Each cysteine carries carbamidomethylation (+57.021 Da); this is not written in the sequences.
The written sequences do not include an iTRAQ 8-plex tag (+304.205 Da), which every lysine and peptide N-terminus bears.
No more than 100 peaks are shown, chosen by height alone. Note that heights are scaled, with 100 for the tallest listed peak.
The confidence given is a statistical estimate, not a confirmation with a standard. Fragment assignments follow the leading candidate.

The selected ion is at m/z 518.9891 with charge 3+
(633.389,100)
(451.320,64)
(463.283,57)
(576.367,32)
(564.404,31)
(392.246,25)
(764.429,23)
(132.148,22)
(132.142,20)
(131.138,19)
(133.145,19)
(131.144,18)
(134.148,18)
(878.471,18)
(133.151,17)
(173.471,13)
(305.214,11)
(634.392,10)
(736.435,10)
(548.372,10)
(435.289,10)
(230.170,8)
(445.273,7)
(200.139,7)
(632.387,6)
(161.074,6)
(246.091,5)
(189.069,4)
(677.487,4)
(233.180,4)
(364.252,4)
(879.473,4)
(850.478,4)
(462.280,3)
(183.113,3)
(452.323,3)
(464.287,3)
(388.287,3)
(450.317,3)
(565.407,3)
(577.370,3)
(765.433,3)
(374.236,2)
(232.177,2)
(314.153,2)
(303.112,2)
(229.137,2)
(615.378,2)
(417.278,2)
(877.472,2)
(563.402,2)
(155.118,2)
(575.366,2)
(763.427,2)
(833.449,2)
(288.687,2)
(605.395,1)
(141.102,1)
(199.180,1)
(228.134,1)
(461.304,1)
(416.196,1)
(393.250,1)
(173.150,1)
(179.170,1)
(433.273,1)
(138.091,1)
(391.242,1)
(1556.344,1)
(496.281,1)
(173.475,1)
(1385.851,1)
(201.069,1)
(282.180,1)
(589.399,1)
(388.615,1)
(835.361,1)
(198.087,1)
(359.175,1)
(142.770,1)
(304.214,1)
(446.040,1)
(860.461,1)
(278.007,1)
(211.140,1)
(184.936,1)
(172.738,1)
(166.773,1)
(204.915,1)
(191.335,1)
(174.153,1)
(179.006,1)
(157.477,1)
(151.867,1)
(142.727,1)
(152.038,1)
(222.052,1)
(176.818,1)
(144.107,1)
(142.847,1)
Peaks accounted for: 451.320 is y1+, 564.404 is y2+, 677.487 is y3+, 392.246 is b1+, 463.283 is b2+, 576.367 is b3+, 633.389 is b4+, 764.429 is b5+, 878.471 is b6+, 445.273 is b2-H2O+, 615.378 is b4-H2O+, 860.461 is b6-H2O+, 364.252 is a1+, 435.289 is a2+, 548.372 is a3+, 605.395 is a4+, 736.435 is a5+, 850.478 is a6+, 161.074 is GM-CO internal, 189.069 is GM internal, 200.139 is NL-CO internal, 228.134 is NL internal, 246.091 is MN internal, 303.112 is GMN internal, 359.175 is MNL internal, 416.196 is LGMN internal, 305.214 is tag ion, 393.250 is b1+ M+1, 452.323 is y1+ M+1, 464.287 is b2+ M+1, 565.407 is y2+ M+1, 577.370 is b3+ M+1, 634.392 is b4+ M+1, 765.433 is b5+ M+1, 879.473 is b6+ M+1
Suggested sequence: SALGMNLLK
Assignment confidence: secure
Runners-up: -
Mods: only the fixed ones; Chemical formula: C55[13C]14H123N17[15N]2O18S; Explained intensity: 67%; Bond coverage: 8 of 8; Source protein: Uncharacterized protein YNL108C (YNL108C, P53929); Organism: Saccharomyces cerevisiae; Observed mass: 1553.945 Da

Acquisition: The sample was taken from Saccharomyces cerevisiae. enzyme=trypsin. Precursors were fragmented using HCD.